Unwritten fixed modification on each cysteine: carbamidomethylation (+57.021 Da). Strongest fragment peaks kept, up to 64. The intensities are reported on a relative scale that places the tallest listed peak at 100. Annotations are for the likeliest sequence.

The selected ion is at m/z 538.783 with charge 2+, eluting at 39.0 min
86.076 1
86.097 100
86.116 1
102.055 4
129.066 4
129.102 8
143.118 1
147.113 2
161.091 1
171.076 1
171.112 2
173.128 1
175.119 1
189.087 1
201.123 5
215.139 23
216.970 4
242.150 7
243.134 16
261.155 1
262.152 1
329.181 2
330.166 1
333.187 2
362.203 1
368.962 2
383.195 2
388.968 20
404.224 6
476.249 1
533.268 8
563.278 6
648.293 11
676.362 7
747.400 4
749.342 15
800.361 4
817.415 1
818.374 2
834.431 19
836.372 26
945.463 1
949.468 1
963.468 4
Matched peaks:
86.097: L/I immonium
102.055: E immonium
129.102: y1-H2O
147.113: y1
173.128: int. LS-CO
201.123: int. LS
215.139: a2
243.134: b2
261.155: y2
330.166: b3
362.203: y3
383.195: b4-H2O
476.249: y4
563.278: y5
676.362: y6
747.400: y7
834.431: y8
945.463: y9-H2O
963.468: y9
Shortlist:
  IESALSNTNK [firm, 99%]
Formula: C44H77N13O18 | Theoretical neutral mass: 1075.5510 Da | Share of listed intensity explained: 62% | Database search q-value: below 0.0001 | Observed mass: 1075.551 Da | Order not shown by the fragments: none
Looks chimeric with: AGLSTDEAASR/2 at m/z 539.26, with b2 129.066, y1 175.119, b3 242.150, y2 262.152, b4 329.181, y3 333.187, y4 404.224, y5 533.268, y6 648.293, y7 749.342, y8 836.372

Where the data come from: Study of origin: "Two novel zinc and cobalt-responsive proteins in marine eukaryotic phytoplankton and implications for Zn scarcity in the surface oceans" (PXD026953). Conditions of this sample: organism: Thalassiosira pseudonana; strain: CCMP1335; material: whole cells; treatment: zinc added (no cobalt); time: log phase; medium: EDTA-buffered trace metal seawater medium. Digested with trypsin. Mass spectrometer used: Q Exactive.